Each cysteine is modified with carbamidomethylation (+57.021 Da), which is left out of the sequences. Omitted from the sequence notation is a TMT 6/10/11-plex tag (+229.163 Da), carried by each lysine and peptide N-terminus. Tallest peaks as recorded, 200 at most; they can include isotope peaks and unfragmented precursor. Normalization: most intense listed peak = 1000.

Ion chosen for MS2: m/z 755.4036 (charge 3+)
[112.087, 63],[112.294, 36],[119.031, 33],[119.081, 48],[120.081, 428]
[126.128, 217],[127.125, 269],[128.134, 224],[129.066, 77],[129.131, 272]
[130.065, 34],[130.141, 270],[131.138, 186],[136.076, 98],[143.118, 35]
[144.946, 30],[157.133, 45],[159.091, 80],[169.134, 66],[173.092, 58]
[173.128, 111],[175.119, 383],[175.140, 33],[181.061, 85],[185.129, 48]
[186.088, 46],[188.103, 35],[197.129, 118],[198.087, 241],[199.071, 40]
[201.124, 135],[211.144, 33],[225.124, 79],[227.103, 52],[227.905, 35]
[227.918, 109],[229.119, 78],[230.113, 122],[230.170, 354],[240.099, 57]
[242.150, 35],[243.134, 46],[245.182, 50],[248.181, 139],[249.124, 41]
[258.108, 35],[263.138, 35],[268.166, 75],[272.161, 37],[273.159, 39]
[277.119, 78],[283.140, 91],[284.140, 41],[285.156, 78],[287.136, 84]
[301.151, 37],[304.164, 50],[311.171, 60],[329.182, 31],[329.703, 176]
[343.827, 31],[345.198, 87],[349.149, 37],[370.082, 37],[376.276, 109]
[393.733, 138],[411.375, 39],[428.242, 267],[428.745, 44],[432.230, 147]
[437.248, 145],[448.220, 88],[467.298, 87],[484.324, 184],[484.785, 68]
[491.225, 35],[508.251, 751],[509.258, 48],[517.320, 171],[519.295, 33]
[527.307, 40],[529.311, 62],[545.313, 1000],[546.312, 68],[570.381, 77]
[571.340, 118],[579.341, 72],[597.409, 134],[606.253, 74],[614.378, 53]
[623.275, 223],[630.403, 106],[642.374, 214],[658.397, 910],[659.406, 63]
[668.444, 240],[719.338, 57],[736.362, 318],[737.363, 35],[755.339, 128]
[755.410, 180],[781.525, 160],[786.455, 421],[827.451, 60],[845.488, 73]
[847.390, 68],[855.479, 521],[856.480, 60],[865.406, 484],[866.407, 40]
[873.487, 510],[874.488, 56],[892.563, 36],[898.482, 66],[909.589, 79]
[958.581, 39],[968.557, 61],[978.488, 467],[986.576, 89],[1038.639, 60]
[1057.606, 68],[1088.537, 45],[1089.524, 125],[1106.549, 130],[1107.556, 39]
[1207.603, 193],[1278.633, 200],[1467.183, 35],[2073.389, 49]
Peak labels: 175.119 y1 +R, 304.164 y2 +E, 508.251 y4 +GF, 623.275 y5 +D, 736.362 y6 +L, 865.406 y7 +E, 978.488 y8 +L, 1106.549 y9 +Q, 1207.603 y10 +T, 1278.633 y11 +A, 345.198 b1 +D, 432.230 b2 +S, 545.313 b3 +L, 658.397 b4 +I, 786.455 b5 +Q, 873.487 b6 +S, 986.576 b7 +L, 1057.606 b8 +A, 287.136 y2-NH3, 491.225 y4-NH3, 606.253 y5-NH3, 719.338 y6-NH3, 847.390 y7-H2O, 1088.537 y9-H2O, 1089.524 y9-NH3, 527.307 b3-H2O, 855.479 b6-H2O, 968.557 b7-H2O, 517.320 a3, 630.403 a4, 845.488 a6, 958.581 a7, 157.133 int(LA-CO), 173.092 int(AT), 173.128 int(SL-CO), 185.129 int(LA), 201.124 int(SL), 225.124 int(LE-H2O), 229.119 int(LD), 230.113 int(TQ), 242.150 int(IQ), 243.134 int(LE), 249.124 int(FE-CO), 272.161 int(SLA), 277.119 int(FE), 283.140 int(ATQ-H2O), 301.151 int(ATQ), 311.171 int(IQS-H2O), 329.182 int(IQS), 112.087 R-NH3 immonium, 120.081 F immonium, 230.170 tag ion, 126.128 reporter ion, 127.125 reporter ion, 128.134 reporter ion, 129.131 reporter ion, 130.141 reporter ion, 131.138 reporter ion, 284.140 int(ATQ-H2O) isotope, 509.258 y4 isotope, 546.312 b3 isotope, 659.406 b4 isotope, 737.363 y6 isotope, 856.480 b6-H2O isotope, 866.407 y7 isotope, 874.488 b6 isotope, 1107.556 y9 isotope
What it could be:
* DSLIQSLATQLELDGFER - high
Elemental formula: C96[13C]4H163N24[15N]O34
Calculated mass: 2263.1899 Da
Mass error: -0.4 ppm
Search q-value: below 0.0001
Taxon: Homo sapiens
Observed mass: 2263.189 Da

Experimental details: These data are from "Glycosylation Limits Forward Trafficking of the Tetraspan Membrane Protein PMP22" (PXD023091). Taxon: Homo sapiens. Experimental condition: strain: HEK293; material: cell lysate; treatment: anti-myc co-immunoprecipitation (PMP22 bait); extract: anti-myc immunoprecipitate; method: TMT 6-plex, MudPIT LC-MS/MS. The digesting enzyme was trypsin. Acquired with HCD fragmentation.